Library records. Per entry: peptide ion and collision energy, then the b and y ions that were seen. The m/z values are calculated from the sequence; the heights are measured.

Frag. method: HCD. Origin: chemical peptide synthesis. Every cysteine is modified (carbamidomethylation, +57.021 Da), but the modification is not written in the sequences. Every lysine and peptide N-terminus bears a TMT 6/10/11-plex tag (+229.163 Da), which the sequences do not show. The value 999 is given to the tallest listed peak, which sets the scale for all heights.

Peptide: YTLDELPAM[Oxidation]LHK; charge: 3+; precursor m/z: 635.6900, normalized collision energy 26
[257.171,291] [y2^2] / [313.713,125] [y3^2] / [376.276,416] [y1] / [387.231,166] [y4^2] / [393.234,42] [b1] / [471.276,999] [y6^2] / [513.335,541] [y2] / [527.818,166] [y7^2] / [592.339,125] [y8^2] / [607.365,42] [b3] /
[626.419,250] [y3] / [722.392,208] [b4] / [765.397,83] [b11^2] / [773.454,83] [y4] / [844.491,83] [y5] / [851.435,583] [b5] / [941.544,166] [y6] / [964.519,999] [b6] / [1132.609,125] [b8] / [1279.644,42] [b9] /
[1392.728,42] [b10]

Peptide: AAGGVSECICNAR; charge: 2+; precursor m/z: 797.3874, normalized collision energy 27
[175.119,559] [y1] / [246.156,120] [y2] / [301.207,999] [b1] / [360.199,120] [y3] / [372.244,719] [b2] / [429.266,290] [b3] / [486.287,240] [b4] / [520.230,190] [y4] / [585.356,629] [b5] / [633.314,90] [y5] /
[672.388,260] [b6] / [793.344,549] [y6] / [801.430,509] [b7] / [922.387,150] [y7] / [961.461,370] [b8] / [1009.419,599] [y8] / [1074.545,509] [b9] / [1108.487,110] [y9] / [1222.530,769] [y11] / [1293.567,989] [y12] /
[1348.619,180] [b11] / [1419.656,330] [b12]

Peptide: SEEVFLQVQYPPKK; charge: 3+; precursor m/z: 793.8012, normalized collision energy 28
[317.202,10] [b1] / [376.276,90] [y1] / [415.797,20] [y3^2] / [446.245,40] [b2] / [464.323,999] [y4^2] / [545.855,260] [y5^2] / [575.287,60] [b3] / [609.884,110] [y6^2] / [659.418,100] [y7^2] / [674.356,200] [b4] /
[723.448,60] [y8^2] / [733.534,20] [y2] / [779.990,40] [y9^2] / [821.424,360] [b5] / [830.586,140] [y3] / [853.524,30] [y10^2] / [903.058,20] [y11^2] / [927.639,679] [y4] / [934.508,180] [b6] / [1002.564,20] [b13^2] /
[1062.567,150] [b7] / [1090.703,120] [y5] / [1161.635,90] [b8] / [1218.761,50] [y6] / [1289.694,70] [b9] / [1317.829,20] [y7] / [1452.757,60] [b10]

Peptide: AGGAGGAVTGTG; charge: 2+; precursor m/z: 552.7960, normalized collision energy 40
[177.087,130] [y2] / [234.108,20] [y3] / [301.207,50] [b1] / [335.156,10] [y4] / [358.229,40] [b2] / [415.250,60] [b3] / [486.287,80] [b4] / [543.309,100] [b5] / [600.330,589] [b6] / [671.367,999] [b7] /
[770.436,200] [b8] / [871.484,40] [b9] / [928.505,30] [b10]

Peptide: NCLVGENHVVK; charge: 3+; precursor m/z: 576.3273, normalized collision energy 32
[356.239,147] [y4^2] / [376.276,279] [y1] / [413.261,65] [y5^2] / [475.344,999] [y2] / [506.293,33] [y7^2] / [555.827,16] [y8^2] / [574.413,410] [y3] / [577.285,459] [b8^2] / [617.328,98] [b3] / [626.819,164] [b9^2] /
[676.353,33] [b10^2] / [711.471,49] [y4] / [716.396,164] [b4] / [773.418,82] [b5] / [825.514,16] [y5] / [902.460,180] [b6] / [1011.578,33] [y7] / [1016.503,377] [b7]

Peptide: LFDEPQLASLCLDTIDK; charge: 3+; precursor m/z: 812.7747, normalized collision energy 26
[343.254,40] [b1] / [376.276,300] [y1] / [491.303,999] [y2] / [547.292,40] [y7^2] / [603.834,30] [y8^2] / [604.387,240] [y3] / [705.434,270] [y4] / [734.392,250] [b4] / [820.461,450] [y5] / [831.445,30] [b5] /
[933.545,240] [y6] / [959.504,380] [b6] / [1072.588,190] [b7] / [1093.576,350] [y7] / [1143.625,320] [b8] / [1206.660,50] [y8] / [1230.657,120] [b9] / [1293.692,90] [y9] / [1343.741,190] [b10] / [1364.729,40] [y10] /
[1503.771,40] [b11]

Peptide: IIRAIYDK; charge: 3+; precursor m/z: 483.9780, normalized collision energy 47
[306.723,430] [b3^2] / [342.242,70] [b4^2] / [343.254,939] [b1] / [376.276,999] [y1] / [398.784,50] [b5^2] / [456.338,350] [b2] / [480.316,40] [b6^2] / [491.303,370] [y2] / [497.798,10] [y6^2] / [537.829,150] [b7^2] /
[554.340,40] [y7^2] / [612.439,30] [b3] / [654.366,320] [y3] / [767.450,50] [y4] / [838.487,70] [y5] / [1074.651,10] [b7]